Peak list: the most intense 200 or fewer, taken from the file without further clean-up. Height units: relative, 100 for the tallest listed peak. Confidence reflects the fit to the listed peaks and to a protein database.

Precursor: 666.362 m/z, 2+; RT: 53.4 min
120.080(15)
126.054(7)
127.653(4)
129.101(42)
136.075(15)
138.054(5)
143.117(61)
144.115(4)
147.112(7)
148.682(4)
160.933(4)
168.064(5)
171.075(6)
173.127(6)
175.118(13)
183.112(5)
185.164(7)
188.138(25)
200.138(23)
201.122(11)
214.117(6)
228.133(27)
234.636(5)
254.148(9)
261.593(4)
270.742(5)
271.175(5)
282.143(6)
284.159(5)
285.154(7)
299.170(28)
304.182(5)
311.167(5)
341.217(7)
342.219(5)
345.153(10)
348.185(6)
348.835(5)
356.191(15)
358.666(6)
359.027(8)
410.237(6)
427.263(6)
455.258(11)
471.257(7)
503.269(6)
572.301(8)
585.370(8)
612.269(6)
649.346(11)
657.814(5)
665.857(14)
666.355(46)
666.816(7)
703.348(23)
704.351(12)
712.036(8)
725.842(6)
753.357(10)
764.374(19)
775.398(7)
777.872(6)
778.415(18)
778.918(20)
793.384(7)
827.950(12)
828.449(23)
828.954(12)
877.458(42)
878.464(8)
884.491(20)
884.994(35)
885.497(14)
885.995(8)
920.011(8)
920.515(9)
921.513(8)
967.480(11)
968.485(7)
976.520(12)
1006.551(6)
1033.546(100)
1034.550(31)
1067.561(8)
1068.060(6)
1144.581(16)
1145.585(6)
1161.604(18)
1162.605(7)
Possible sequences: {"[Carbamidomethyl]-LQGVLDSTLNSK": "favoured, 80%", "another sequence or form": "outside chance, 20%"}
Ions assigned:
* 147.112 = y1
* 348.185 = y3
* 649.346 = y6
* 764.374 = y7
* 877.458 = y8
* 976.520 = y9
* 1033.546 = y10
* 1161.604 = y11
* 299.170 = b2
* 356.191 = b3
* 455.258 = b4
* 129.101 = y1-H2O
* 1144.581 = y11-NH3
* 572.301 = y11-H2O^2+
* 282.143 = b2-NH3
* 143.117 = a1
* 271.175 = a2
* 427.263 = a4
* 666.355 = parent^2+
* 285.154 = internal-QGV
* 878.464 = y8 13C
* 1034.550 = y10 13C
* 1145.585 = y11-NH3 13C
* 1162.605 = y11 13C

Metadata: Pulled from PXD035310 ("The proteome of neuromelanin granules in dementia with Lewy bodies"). Source organism: Homo sapiens. Enzyme: trypsin. Instrument: Orbitrap Fusion Lumos, HCD.